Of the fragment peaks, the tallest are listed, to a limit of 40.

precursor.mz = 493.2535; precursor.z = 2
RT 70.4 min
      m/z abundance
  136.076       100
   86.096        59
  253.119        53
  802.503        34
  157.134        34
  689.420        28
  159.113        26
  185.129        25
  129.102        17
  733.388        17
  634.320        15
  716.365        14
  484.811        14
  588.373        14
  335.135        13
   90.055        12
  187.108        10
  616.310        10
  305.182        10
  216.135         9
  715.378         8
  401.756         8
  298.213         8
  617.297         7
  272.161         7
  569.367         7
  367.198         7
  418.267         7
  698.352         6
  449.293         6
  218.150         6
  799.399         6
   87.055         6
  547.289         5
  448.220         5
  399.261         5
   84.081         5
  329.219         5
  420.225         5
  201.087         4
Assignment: SVYGNIVYA
How sure: 0.99
Other contenders: -
Modified residues: none
Theoretical neutral mass: 984.4916 Da
Mass error: +0.8 ppm
Share of listed intensity explained: 57%
Source protein: Cochlin (COCH, O43405)
Protein positions: 60-68
Protein's organism: Homo sapiens
Fragment annotation: 86.10 imm L/I, 87.06 imm N, 90.06 y1, 136.08 imm Y, 159.11 a2, 187.11 b2, 253.12 y2, 335.14 int. YGN, 448.22 int. YGNI, 616.31 b6-H2O, 617.30 b6-NH3, 634.32 b6, 715.38 b7-H2O, 716.37 b7-NH3, 733.39 b7, 799.40 y7
Likely also present: ALLTGIISKA, 2+, precursor 493.82. Ions: 185.13 b2, 218.15 y2, 298.21 b3, 305.18 y3, 399.26 b4, 418.27 y4, 569.37 b6, 588.37 y6, 689.42 y7, 802.50 y8

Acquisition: The origin of the sample is Homo sapiens. Sample details: run type: fraction series; strain: SK-N-MC expressing HLA-A*02:01; material: cells; health: Ewing sarcoma; treatment: interferon gamma; dose: 100 IU/mL; time: 24 h; extract: HLA class I peptides (bb7.2 immunoprecipitation); fraction: 9. Digestion protocol: none (no protease). Mass spectrometer: Orbitrap Fusion. Fragmentation method: HCD.